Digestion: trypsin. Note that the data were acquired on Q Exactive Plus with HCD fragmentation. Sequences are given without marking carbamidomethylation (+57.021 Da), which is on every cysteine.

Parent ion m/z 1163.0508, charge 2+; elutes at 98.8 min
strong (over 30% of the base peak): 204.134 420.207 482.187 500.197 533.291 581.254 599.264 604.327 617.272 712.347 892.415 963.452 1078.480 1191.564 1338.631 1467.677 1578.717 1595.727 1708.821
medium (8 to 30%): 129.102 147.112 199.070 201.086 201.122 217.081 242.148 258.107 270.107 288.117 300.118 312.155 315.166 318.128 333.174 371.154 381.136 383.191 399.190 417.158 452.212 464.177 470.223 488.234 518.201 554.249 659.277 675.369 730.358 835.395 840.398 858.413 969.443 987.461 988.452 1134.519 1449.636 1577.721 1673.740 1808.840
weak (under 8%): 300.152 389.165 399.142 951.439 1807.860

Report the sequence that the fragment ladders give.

Precursor: m/z 1163.0508; charge: 2+; neutral mass: 2324.087 Da.

y ions in order from the C-terminus, measured from water plus a proton (19.018):
y1 147.112: +128.094 = K
y2 204.134: +57.022 = G
y3 333.174: +129.040 = E
y4 420.207: +87.033 = S
y5 533.291: +113.084 = L/I
y6 604.327: +71.036 = A
y7 675.369: +71.042 = A
y8 835.395: +160.026 = C(+57.02)
y9 892.415: +57.020 = G
y10 963.452: +71.037 = A
y11 1078.480: +115.028 = D
y12 1191.564: +113.084 = L/I
y13 1338.631: +147.067 = F
y14 1467.677: +129.046 = E
y15 1595.727: +128.050 = Q
y16 1708.821: +113.094 = L/I
Spacing between the final y ion and MH+: 616.27 = an open gap

b series, read from the N-terminus, beginning at a proton (1.007):
b2 201.086: +200.079 = a gap that could be A + E
b3 288.117: +87.031 = S
b4 417.158: +129.041 = E
b5 518.201: +101.043 = T
b6 617.272: +99.071 = V
b7 730.358: +113.086 = L/I
b8 858.413: +128.055 = Q
b9 987.461: +129.048 = E
b10 1134.519: +147.058 = F

Partial sequence: [200.079]SETVLQEFLDAGCAALSEGK. Each L may be isoleucine.

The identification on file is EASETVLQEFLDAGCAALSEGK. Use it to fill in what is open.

EA weighs 200.080, for the gap of 200.079.
Calculated mass 2324.084 Da; observed 2324.087 Da.

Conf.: 0.99
Assignments: y1-H2O = 129.10, y1 = 147.11, internal SE-H2O = 199.07, b2 = 201.09, internal TV = 201.12, y2 = 204.13, internal SE = 217.08, internal LQ = 242.15, internal QE = 258.11, b3-H2O = 270.11, b3 = 288.12, internal SET-H2O = 300.12, internal LDA = 300.15, y3-H2O = 315.17, internal SET = 318.13, y3 = 333.17, a4 = 389.17, b4 = 417.16, y4 = 420.21, b5-H2O = 500.20, b5 = 518.20, y5 = 533.29, b6-H2O = 599.26, y6 = 604.33, b6 = 617.27, y7 = 675.37, b7-H2O = 712.35, b7 = 730.36, y8 = 835.40, b8-H2O = 840.40, b8 = 858.41, y9 = 892.42, y10 = 963.45, b9-H2O = 969.44, b9 = 987.46, y11 = 1078.48, b10 = 1134.52, y12 = 1191.56, y13 = 1338.63, y14 = 1467.68, y15-H2O = 1577.72, y15-NH3 = 1578.72, y15 = 1595.73, y16 = 1708.82, y17 = 1807.86